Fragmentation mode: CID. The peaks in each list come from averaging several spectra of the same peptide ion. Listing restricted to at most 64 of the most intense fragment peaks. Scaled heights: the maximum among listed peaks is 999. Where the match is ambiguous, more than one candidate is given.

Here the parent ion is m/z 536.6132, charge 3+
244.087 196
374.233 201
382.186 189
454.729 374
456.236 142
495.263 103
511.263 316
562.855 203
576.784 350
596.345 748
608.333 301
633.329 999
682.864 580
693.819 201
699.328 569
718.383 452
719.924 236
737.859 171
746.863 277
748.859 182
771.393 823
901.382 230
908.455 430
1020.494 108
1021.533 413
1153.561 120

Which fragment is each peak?
y4 (374.23), y6 +AY (608.33), y7 +Y (771.39), y8 +H (908.46), y8 2+ (454.73), y9 +L (1021.53), y9 2+ (511.26), y10 2+ +M (576.78), y11 2+ +L (633.33), y12 2+ +V (682.86), y13 2+ +A (718.38), b3 +GDA (244.09), b5 +VL (456.24), int. MLH (382.19), int. LMLH (495.26)

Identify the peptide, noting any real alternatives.
GDAVLMLHYAYGAVK
Assignment confidence: confident

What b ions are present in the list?
b3 and b5.

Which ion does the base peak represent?
At m/z 633.329 the ion is y11 2+, which denotes the last 11 residues (LMLHYAYGAVK), charge 2+.

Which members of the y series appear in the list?
y4, y6, y7, y8, y9, y10, y11, y12 and y13.

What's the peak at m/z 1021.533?
m/z 1021.533 is assigned as y9, that is, the last 9 residues (LHYAYGAVK), charge 1+.